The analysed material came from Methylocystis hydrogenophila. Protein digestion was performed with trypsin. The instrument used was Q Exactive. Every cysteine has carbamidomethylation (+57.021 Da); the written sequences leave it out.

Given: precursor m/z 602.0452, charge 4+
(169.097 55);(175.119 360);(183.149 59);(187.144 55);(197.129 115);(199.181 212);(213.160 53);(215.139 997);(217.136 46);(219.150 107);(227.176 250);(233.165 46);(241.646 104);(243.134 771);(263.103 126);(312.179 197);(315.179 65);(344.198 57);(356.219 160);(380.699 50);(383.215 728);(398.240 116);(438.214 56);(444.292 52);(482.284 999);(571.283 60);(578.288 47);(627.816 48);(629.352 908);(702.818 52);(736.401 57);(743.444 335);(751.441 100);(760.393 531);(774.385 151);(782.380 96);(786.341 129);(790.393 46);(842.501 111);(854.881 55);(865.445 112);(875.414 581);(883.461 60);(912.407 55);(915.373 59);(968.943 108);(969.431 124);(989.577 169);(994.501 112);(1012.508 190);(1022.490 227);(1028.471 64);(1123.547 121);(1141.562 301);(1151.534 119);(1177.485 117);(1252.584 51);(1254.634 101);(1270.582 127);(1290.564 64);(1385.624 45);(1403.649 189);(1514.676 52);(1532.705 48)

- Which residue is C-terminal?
  Arginine, written R.

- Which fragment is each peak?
  175.119 y1+ +R | 312.179 y2+ +H | 383.215 y3+ +A | 482.284 y4+ +V | 241.646 y4++ | 629.352 y5+ +F | 315.179 y5++ | 760.393 y6+ +M | 380.699 y6++ | 875.414 y7+ +D | 438.214 y7++ | 1022.490 y8+ +F | 1151.534 y9+ +E | 1514.676 y12+ +SFE | 854.881 y14++ +HG | 968.943 y16++ +LD | 243.134 b2+ +IE | 356.219 b3+ +L | 1254.634 b11+ | 627.816 b11++ | 215.139 a2+ | 199.181 internal-LL-CO | 227.176 internal-LL | 263.103 internal-FD

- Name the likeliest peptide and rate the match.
  IELLLDHGSFEEFDMFVAHR
ID confidence: 0.99
Other contenders: nothing close

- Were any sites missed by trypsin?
  Missed sites: 0.

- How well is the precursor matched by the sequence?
  theoretical_mz=602.0453; error=-0.2 ppm.

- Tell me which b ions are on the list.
  b2, b3 and b11.

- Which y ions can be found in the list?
  y1, y2, y3, y4, y5, y6, y7, y8, y9, y12, y14 and y16.